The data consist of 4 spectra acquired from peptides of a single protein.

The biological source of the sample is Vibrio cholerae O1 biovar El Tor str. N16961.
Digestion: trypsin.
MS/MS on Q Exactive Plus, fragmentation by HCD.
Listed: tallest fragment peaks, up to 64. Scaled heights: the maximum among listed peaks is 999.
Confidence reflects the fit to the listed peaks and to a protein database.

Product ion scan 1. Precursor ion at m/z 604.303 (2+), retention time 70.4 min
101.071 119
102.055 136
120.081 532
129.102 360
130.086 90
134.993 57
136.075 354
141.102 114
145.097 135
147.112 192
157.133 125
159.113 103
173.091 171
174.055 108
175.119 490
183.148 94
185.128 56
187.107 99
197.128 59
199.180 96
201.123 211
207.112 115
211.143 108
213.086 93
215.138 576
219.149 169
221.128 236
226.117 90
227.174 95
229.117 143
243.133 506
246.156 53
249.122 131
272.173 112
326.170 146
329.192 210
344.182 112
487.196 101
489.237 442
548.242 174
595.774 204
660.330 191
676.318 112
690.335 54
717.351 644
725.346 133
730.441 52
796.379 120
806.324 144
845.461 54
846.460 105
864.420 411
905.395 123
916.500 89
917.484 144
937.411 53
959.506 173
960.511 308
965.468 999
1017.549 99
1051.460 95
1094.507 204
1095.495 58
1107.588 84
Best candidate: LETFLDQGER - 99%
Fragment matches: {"y8+": 965.468, "y6+": 717.351, "a2+": 215.138, "imm. F": 120.081, "b2+": 243.133, "y1+": 175.119, "y4+": 489.237, "y7+": 864.420, "int(TF-CO)": 221.128, "int(LD-CO)": 201.123, "y9+": 1094.507, "b3-H2O+": 326.170, "int(LD)": 229.117, "imm. E": 102.055, "int(TF)": 249.122, "imm. Q": 101.071, "b3+": 344.182}

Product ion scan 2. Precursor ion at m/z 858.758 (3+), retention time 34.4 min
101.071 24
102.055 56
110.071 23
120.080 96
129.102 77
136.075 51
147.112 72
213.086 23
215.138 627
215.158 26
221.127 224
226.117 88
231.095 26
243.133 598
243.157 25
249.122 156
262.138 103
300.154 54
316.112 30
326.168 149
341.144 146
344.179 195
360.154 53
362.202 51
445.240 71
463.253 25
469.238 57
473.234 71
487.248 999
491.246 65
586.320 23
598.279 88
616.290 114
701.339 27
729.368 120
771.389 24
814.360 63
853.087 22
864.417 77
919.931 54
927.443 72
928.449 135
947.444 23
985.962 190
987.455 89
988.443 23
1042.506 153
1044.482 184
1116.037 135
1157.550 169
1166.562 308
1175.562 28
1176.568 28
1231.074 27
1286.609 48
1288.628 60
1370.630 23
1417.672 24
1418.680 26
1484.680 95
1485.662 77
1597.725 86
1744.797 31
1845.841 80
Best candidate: LETFLDQGERVELGEELEPQDK - 99%
Fragment matches: {"y4+": 487.248, "a2+": 215.138, "b2+": 243.133, "y20++": 1166.562, "int(TF-CO)": 221.127, "b3+": 344.179, "y17++": 985.962, "y9+": 1044.482, "y10+": 1157.550, "int(TF)": 249.122, "y18++": 1042.506, "b3-H2O+": 326.168, "int(PQD)": 341.144, "y19++": 1116.037, "y16++": 928.449, "y6+": 729.368, "y5+": 616.290, "y2+": 262.138, "imm. F": 120.080, "y8+": 987.455, "int(PQ)": 226.117, "y5-H2O+": 598.279, "y15++": 864.417, "y1-H2O+": 129.102, "y1+": 147.112, "b4-H2O+": 473.234, "b4+": 491.246, "y4-H2O+": 469.238, "imm. E": 102.055, "int(ELG)": 300.154, "y16-NH3++": 919.931, "int(TFL)": 362.202, "y11+": 1286.609, "int(GEE)": 316.112, "b6-H2O+": 701.339, "y21++": 1231.074, "int(ET)": 231.095, "a4+": 463.253, "y13++": 771.389, "imm. Q": 101.071, "int(ET-H2O)": 213.086, "b5-H2O+": 586.320}

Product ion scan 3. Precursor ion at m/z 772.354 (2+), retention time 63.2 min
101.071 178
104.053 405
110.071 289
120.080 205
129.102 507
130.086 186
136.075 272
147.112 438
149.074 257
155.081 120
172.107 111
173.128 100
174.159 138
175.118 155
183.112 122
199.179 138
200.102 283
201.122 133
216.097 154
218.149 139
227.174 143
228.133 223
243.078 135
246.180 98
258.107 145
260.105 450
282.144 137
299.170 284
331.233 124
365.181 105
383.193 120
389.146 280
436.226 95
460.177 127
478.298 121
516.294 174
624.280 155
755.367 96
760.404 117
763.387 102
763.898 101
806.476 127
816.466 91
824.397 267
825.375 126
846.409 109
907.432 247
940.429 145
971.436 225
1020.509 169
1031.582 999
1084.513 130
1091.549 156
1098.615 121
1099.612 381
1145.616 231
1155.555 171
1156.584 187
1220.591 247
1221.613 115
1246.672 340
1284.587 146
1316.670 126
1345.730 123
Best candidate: MQEALM(ox)SLMQM(ox)AK - 90%; MQEALM(ox)SLM(ox)QMAK - 10%
The fragments leave the site open.
Fragment matches under the best match: {"y1-H2O+": 129.102, "b2+": 260.105, "y1+": 147.112, "imm. M": 104.053, "b3+": 389.146, "y7+": 824.397, "y8-CH4SO+": 907.432, "y11-CH4SO+": 1220.591, "y8+": 971.436, "y1-NH3+": 130.086, "imm. Q": 101.071, "y10+": 1155.555, "y9-CH4SO+": 1020.509, "y10-CH4SO+": 1091.549, "y5+": 624.280, "y11+": 1284.587, "y2+": 218.149, "b2-NH3+": 243.078, "y2-NH3+": 201.122, "y9+": 1084.513, "b4+": 460.177, "y3+": 365.181}

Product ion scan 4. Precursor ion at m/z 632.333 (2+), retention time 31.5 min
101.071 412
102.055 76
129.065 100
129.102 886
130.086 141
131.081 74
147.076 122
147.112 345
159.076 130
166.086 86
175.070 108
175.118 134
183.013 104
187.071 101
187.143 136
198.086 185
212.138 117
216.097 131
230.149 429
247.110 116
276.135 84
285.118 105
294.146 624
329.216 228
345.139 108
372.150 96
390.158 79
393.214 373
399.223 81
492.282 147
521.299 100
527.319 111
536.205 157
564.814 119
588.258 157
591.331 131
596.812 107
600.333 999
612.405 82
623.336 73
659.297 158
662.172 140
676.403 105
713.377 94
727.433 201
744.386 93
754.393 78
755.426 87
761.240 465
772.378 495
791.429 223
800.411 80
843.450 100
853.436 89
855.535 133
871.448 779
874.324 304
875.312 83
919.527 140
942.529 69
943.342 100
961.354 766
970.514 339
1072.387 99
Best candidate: ASGEKDALVVM(ox)K - 99%
Fragment matches: {"precursor-CH4SO++": 600.333, "y1-H2O+": 129.102, "b9+": 871.448, "y2+": 294.146, "b8+": 772.378, "y2-CH4SO+": 230.149, "y3+": 393.214, "y1+": 147.112, "b10+": 970.514, "y3-CH4SO+": 329.216, "y7+": 791.429, "y7-CH4SO+": 727.433, "b3-H2O+": 198.086, "b7+": 659.297, "b6+": 588.258, "y4+": 492.282, "y1-NH3+": 130.086, "y8+": 919.527, "b3+": 216.097, "b2+": 159.076, "y11-CH4SO++": 564.814, "b4+": 345.139, "y11++": 596.812, "y6+": 676.403, "a9+": 843.450, "a8+": 744.386, "b9-H2O+": 853.436, "y2-H2O+": 276.135, "y6-CH4SO+": 612.405, "int(DALV)": 399.223, "imm. E": 102.055, "a2+": 131.081}

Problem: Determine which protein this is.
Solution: Acetyl-coenzyme A carboxylase carboxyl transferase subunit beta (accD, Q9KTA3).

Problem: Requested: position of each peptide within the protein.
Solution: LETFLDQGER (63-72), LETFLDQGERVELGEELEPQDK (63-84), ASGEKDALVVMK (103-114), MQEALMSLMQMAK (169-181).

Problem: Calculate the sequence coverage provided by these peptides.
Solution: Coverage 15% (47/308 residues).